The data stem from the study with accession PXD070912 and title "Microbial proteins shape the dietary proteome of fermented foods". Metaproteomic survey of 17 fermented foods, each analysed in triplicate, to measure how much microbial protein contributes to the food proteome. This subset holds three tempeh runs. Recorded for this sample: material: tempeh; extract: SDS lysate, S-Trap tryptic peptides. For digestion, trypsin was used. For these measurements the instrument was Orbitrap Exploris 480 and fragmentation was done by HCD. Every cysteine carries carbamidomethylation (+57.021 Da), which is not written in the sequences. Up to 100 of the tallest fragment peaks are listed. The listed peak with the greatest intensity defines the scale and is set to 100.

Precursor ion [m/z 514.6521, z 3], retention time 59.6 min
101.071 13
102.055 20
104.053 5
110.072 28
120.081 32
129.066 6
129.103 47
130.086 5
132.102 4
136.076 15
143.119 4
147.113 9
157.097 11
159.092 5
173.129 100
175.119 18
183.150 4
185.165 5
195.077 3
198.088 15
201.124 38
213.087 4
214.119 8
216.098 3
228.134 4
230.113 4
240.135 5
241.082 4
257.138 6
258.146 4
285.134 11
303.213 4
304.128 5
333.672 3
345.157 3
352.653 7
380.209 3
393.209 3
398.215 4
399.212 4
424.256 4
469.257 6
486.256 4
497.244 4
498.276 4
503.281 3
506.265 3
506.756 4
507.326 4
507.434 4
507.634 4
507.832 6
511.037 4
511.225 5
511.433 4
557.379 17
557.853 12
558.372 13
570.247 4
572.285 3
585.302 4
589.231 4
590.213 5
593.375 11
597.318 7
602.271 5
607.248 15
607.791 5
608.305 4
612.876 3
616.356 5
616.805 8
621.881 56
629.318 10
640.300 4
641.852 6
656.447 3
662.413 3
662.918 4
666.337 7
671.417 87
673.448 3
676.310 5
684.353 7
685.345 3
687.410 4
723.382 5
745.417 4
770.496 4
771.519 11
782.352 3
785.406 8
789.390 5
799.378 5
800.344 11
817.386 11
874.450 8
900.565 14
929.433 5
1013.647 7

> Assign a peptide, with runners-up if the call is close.
* SIVGATLEVIQKKR	0.99

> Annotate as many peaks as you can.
{"175.119": "y(1)", "303.213": "y(2)", "771.519": "y(6)", "900.565": "y(7)", "1013.647": "y(8)", "507.326": "y(8)++", "557.853": "y(9)++", "593.375": "y(10)++", "621.881": "y(11)++", "671.417": "y(12)++", "201.124": "b(2)", "612.876": "y(11)-H2O++", "662.413": "y(12)-H2O++", "173.129": "a(2)", "228.134": "internal VGA", "230.113": "internal GAT", "101.071": "Imm-Q", "102.055": "Imm-E", "662.918": "y(12)-H2O++ isotope"}

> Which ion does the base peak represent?
m/z 173.129, ion a(2), the first 2 residues (SI), charge 1+, minus CO.

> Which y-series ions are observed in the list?
y1, y2, y6, y7, y8, y9, y10, y11 and y12.